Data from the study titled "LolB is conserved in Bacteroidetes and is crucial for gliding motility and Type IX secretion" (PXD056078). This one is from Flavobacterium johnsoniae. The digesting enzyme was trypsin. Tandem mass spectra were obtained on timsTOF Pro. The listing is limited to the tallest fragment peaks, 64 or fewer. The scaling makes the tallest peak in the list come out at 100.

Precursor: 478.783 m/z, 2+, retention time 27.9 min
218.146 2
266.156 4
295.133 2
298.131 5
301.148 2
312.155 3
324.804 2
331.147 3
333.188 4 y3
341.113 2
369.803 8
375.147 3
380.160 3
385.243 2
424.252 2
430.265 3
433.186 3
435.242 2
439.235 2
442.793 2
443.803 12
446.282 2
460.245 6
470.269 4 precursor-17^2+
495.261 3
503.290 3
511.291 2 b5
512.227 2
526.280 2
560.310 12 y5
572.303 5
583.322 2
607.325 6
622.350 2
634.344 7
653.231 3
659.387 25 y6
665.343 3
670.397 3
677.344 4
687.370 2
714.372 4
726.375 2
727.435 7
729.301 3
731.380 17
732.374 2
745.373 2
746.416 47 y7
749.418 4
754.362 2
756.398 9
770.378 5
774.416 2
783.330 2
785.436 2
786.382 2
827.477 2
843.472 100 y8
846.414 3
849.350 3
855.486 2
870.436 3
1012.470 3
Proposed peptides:
1) IPSVNLGTR (99%)
Elemental formula: C41H73N13O13 | Calculated monoisotopic mass: 955.5451 Da | Intensity explained: 49% | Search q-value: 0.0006 | Protein: DNA-binding protein (BKM63_14105, A0A1J7CQ99) | Order not fixed by the main ion series: G7-R9